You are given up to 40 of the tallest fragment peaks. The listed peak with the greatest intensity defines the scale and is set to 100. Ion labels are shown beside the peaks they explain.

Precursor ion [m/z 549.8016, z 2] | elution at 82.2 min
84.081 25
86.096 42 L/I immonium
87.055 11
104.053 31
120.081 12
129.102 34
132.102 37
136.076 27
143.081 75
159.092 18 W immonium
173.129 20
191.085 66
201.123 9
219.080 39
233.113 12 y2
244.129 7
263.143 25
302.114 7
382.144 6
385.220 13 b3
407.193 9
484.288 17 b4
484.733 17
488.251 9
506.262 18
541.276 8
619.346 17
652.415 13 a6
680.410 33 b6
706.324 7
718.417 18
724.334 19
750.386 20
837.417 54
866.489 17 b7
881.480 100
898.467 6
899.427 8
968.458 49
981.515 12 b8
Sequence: RLDVPVWDV - confident, 99%
Chemical formula: C51H79N13O14 | Calculated mass: 1097.5869 Da | Intensity explained: 18% | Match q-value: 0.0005 | From protein: Sulfhydryl oxidase 1 (QSOX1, O00391) | Protein positions: 516-524 | Protein's organism: Homo sapiens | Precursor neutral mass: 1097.589 Da
Likely also present: SMYDKVLML (2+), giving 132.102: y1, 219.080: b2, 263.143: y2, 382.144: b3, 718.417: y6, 724.334: b6, 837.417: b7, 881.480: y7, 968.458: b8

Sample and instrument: Biological source: Homo sapiens. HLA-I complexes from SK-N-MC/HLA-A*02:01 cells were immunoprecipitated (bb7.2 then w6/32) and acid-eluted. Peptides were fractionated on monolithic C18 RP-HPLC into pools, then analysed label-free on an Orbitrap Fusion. Conditions of this sample: run type: fraction series; strain: SK-N-MC expressing HLA-A*02:01; material: cells; health: Ewing sarcoma; treatment: interferon gamma; dose: 100 IU/mL; time: 24 h; extract: HLA class I peptides (bb7.2 immunoprecipitation); fraction: 9. The peptides were analyzed without enzymatic digestion. How were the spectra acquired? On Orbitrap Fusion, using HCD.